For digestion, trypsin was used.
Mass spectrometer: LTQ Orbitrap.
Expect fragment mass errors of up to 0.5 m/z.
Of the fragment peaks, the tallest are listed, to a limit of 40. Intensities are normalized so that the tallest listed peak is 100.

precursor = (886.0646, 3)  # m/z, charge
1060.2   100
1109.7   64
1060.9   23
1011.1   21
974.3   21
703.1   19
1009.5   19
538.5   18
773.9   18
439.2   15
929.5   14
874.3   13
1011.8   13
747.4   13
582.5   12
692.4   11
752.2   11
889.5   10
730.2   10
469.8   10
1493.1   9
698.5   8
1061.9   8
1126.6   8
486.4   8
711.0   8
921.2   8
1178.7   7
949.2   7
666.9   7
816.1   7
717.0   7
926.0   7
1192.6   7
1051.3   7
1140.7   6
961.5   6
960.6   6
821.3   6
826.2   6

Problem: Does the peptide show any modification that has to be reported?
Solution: Yes, the peptide is modified: cyclisation to pyroglutamate on the N-terminus and phosphorylation on S13.

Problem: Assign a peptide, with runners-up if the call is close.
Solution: [Gln->pyro-Glu]-QQAQVTAAEDTAS[Phospho]EPEPEPKPVDR
ID confidence: 95%

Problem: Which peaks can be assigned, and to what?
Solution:
  439.2 b4
  486.4 y4
  538.5 b5
  582.5 y10++
  692.4 b7-H2O
  698.5 b14-H3PO4++
  717.0 y13-H3PO4++
  730.2 y12++
  874.3 y15++
  889.5 y16-H3PO4++
  929.5 y16-H2O++
  960.6 y18-H3PO4++
  974.3 y17++
  1009.5 y18++
  1011.1 y19-H3PO4++
  1060.2 y19++
  1060.9 y20-H3PO4++
  1109.7 y20++
  1126.6 b11
  1192.6 b23-H3PO4++

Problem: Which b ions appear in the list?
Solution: b4, b5 and b11.

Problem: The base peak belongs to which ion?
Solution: You are looking at y19++ at m/z 1060.2, which corresponds to the last 19 residues (TAAEDTASEPEPEPKPVDR), charge 2+.